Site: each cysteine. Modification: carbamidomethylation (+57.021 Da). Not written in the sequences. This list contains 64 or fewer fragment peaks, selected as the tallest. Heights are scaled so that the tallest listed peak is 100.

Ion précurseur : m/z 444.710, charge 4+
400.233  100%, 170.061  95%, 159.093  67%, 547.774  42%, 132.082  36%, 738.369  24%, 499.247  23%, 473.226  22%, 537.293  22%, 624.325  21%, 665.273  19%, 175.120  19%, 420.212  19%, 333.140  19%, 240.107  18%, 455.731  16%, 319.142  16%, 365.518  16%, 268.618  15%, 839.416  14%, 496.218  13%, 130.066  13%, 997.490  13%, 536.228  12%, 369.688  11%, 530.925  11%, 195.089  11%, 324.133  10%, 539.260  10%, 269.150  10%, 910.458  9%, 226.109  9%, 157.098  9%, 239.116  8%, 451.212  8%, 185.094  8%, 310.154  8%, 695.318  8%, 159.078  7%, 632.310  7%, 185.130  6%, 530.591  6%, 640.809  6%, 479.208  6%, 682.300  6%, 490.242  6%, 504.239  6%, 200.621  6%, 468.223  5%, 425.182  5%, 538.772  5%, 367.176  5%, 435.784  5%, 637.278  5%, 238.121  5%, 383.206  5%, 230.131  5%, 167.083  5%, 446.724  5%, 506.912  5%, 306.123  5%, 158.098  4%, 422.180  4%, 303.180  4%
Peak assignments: 175.12 y_1, 303.18 y_2, 400.23 y_3, 200.62 y_3^2+, 537.29 y_4, 269.15 y_4^2+, 624.33 y_5, 738.37 y_6, 369.69 y_6^2+, 839.42 y_7, 420.21 y_7^2+, 910.46 y_8, 455.73 y_8^2+, 997.49 y_9, 499.25 y_9^2+, 547.77 y_10^2+, 365.52 y_10^3+, 640.81 y_12^2+, 473.23 y_13^3+, 506.91 y_14^3+, 530.59 y_15^3+, 682.30 b_6, 383.21 y_3-NH3, 446.72 y_8-H2O^2+, 490.24 y_9-H2O^2+, 538.77 y_10-H2O^2+, 539.26 y_10-NH3^2+, 230.13 a_2, 157.10 internal PS-CO, 159.08 internal SA, 167.08 internal PS-H2O, 185.09 internal PS, 195.09 internal HG, 239.12 internal TH, 306.12 internal HGE-H2O, 310.15 internal ATH, 324.13 internal HGE, 367.18 internal ATHG, 425.18 internal THGE, 159.09 imm W, 530.93 y_15^3+ 13C
Rank 1: WATHGEPSATNSHPQR
Confidence: 0.99
PTMs: none | Calculated mass: 1774.8135 Da | Intensity explained: 64% | Cleavages seen: 14 of 15 | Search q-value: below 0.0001 | Source protein: glutamine--fructose-6-phosphate transaminase (isomerizing) (LOC113492741, A0A7E5VD55) | Organism: Trichoplusia ni | Order not fixed by the main ion series: G5-E6

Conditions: The analysed material came from Trichoplusia ni. Sample details: strain: High Five cells; material: purified recombinant human UBR4/KCMF1/CALM1 complex with copurified insect proteins; extract: HisTrap affinity and size-exclusion purification. For digestion, trypsin was used. Acquisition details: instrument Orbitrap Exploris 480, fragmentation HCD.